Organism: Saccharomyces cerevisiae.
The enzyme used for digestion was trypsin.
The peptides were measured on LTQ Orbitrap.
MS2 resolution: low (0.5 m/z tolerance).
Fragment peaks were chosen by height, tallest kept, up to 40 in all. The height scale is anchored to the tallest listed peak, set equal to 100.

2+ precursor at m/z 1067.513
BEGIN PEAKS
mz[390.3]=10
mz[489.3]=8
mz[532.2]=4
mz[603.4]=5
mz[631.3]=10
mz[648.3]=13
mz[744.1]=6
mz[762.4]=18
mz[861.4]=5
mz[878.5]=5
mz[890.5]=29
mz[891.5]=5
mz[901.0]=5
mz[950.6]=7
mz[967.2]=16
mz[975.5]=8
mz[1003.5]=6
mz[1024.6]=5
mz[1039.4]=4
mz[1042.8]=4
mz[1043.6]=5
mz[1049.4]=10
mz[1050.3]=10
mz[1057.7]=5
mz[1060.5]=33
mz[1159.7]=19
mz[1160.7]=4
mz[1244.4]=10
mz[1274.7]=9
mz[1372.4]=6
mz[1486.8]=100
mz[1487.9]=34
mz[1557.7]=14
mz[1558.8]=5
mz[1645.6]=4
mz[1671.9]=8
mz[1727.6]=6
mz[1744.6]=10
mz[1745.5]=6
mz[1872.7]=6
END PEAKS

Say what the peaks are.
{"y3 +QSR": 390.3, "y4 +V": 489.3, "y6 +C(+57.02)L": 762.4, "y7 +Q": 890.5, "y8 +I": 1003.5, "y9 +G": 1060.5, "y10 +V": 1159.7, "y11 +D": 1274.7, "y13 +PD": 1486.8, "y13^2+": 744.1, "y14 +A": 1557.7, "y15 +N": 1671.9, "y16^2+ +E": 901.0, "y17^2+ +V": 950.6, "b6": 648.3, "b9 +PDD": 975.5, "y9-NH3": 1043.6, "b6-NH3": 631.3, "y7 M+1": 891.5, "y10 M+1": 1160.7, "y13 M+1": 1487.9, "y14 M+1": 1558.8}

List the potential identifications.
YAVENAPDDVGIQC(+57.02)LVQSR [near certain, 99%]

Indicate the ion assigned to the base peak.
Peak m/z 1486.8 -> y13: the last 13 residues (PDDVGIQCLVQSR), charge 1+.

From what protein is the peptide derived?
2-isopropylmalate synthase 2, mitochondrial (LEU9, Q12166), residues 115 to 133.

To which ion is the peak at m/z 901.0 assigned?
m/z 901.0 is identified as y16^2+, representing the last 16 residues (ENAPDDVGIQCLVQSR), charge 2+.